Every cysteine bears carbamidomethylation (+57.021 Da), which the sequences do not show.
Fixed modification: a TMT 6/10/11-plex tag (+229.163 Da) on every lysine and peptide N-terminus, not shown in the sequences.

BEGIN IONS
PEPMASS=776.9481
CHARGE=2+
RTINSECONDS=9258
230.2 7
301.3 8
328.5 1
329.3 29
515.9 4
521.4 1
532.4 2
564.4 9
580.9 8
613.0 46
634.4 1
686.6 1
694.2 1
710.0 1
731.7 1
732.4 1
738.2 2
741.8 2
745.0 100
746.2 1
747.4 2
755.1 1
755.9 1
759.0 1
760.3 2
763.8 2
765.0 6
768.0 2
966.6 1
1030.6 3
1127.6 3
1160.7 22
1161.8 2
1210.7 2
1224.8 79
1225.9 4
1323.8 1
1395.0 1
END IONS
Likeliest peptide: VPPPWLIAM(ox)QR - confident, 99%
Mods: oxidation on M9
Molecular formula: C70[13C]4H118N17[15N]O16S
Monoisotopic mass: 1551.8798 Da
Precursor mass error: +1.2 ppm
Explained intensity: 52%
Backbone bonds with an ion: 4 of 10
Protein: Splicing factor 3B subunit 2 (SF3B2, Q13435)
Location: 628-638
Species: Homo sapiens
Precursor neutral mass: 1551.882 Da
Peaks accounted for: a1 = 301.3; b1 = 329.3; y8++ = 515.9; y9++ = 564.4; y10++ = 613.0; y6 = 747.4; precursor-H2O++ = 768.0; y8 = 1030.6; y9 = 1127.6; y10 = 1224.8; y10 13C = 1225.9

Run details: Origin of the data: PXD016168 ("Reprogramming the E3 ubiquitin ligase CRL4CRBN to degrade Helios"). Material from Homo sapiens was analysed. Recorded for this sample: run type: fraction series; strain: Jurkat; material: cells; health: T-cell acute lymphoblastic leukemia cell line; time: 4 hours; tmt channels: vehicle (DMSO) x3, ALV1 1 µM, ALV2 1 µM; fraction: 20. Proteins were digested with trypsin. Spectra were acquired by CID fragmentation; the instrument was Orbitrap Fusion Lumos. Fragment tolerance: 0.5 m/z.